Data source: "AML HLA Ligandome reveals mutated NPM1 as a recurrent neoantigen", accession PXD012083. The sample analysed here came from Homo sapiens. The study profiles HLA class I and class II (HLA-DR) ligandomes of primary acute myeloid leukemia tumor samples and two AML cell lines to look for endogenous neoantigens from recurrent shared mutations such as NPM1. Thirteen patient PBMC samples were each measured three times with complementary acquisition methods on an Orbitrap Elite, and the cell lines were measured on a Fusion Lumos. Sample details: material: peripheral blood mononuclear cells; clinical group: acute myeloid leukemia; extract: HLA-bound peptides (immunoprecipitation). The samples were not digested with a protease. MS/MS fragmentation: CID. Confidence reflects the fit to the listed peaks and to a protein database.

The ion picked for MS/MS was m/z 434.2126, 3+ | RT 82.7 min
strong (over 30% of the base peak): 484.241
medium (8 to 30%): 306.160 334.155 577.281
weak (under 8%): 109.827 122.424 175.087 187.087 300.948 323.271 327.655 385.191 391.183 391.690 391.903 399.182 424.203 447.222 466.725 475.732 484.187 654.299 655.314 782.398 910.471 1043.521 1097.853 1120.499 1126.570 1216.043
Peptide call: FWGQKPWSQH (99%)
Monoisotopic mass: 1299.6149 Da; Matched intensity: 83%; Cleavages seen: 5 of 9; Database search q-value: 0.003; Protein match: Heterogeneous nuclear ribonucleoprotein U (HNRNPU, Q00839); Residues: 810-819; Precursor neutral mass: 1299.616 Da
Fragment annotation: 484.241 [y8^2], 334.155 [b2], 577.281 [y9^2], 306.160 [a2], 654.299 [y5], 475.732 [y8-NH3^2], 385.191 [y9^3], 782.398 [y6], 327.655 [y5^2], 447.222 [y7-NH3^2], 391.183 [b3]